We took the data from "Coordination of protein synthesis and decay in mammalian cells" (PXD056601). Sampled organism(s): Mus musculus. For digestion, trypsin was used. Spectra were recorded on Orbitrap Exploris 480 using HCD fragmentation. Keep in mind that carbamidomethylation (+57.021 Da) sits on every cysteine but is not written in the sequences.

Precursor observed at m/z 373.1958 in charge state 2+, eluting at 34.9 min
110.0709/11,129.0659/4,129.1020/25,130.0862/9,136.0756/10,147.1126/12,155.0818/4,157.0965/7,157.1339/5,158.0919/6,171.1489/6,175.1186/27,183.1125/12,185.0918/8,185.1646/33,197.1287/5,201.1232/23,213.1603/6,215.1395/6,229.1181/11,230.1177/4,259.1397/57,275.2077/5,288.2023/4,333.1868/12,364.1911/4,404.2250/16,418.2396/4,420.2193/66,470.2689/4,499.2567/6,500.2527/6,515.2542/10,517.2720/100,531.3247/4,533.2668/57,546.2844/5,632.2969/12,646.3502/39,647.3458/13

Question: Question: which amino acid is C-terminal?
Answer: Arginine (R)

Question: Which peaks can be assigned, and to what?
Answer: y5 517.27 | y4 420.22 | y5(2+) 259.14 | y1 175.12 | a2 201.12 | y3 333.19 | y6 632.30 | b2 229.12 | internal PS 185.09 | internal PS-CO 157.10 | y5-H2O 499.26 | y1-NH3 158.09 | prec-H2O(2+) 364.19

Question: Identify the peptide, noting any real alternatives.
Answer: IDPSASR
Conf.: firm, 99%

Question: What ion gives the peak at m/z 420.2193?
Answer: m/z 420.2193: y4, the last 4 residues (SASR), charge 1+.

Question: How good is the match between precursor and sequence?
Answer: The theoretical value, m/z 373.1956, yields a relative error of +0.6 ppm.